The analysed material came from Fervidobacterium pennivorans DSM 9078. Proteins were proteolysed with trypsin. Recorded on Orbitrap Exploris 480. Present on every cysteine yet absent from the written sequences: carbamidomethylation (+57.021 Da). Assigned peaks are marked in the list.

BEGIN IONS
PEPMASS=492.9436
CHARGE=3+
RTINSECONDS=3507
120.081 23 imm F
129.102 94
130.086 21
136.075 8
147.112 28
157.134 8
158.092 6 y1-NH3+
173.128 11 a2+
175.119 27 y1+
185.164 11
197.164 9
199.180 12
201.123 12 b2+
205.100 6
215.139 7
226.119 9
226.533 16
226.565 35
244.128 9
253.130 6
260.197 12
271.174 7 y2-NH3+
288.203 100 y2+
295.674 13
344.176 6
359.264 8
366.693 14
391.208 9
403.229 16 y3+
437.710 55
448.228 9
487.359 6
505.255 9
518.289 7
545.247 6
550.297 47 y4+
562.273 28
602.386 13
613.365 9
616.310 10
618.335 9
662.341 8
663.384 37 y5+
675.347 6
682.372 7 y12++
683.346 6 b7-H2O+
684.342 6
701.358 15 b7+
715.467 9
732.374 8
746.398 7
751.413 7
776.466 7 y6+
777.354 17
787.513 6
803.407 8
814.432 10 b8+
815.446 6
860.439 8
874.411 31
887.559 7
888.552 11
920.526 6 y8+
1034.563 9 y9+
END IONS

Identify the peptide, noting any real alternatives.
LSNKNGSIIFDLR (99%)
Looks chimeric with: KLLTMTALDKVIK, 3+, precursor 491.97. Ions: 147.112 y1+; 260.197 y2+; 359.264 y3+; 487.359 y4+; 602.386 y5+; 715.467 y6+; 887.559 y8+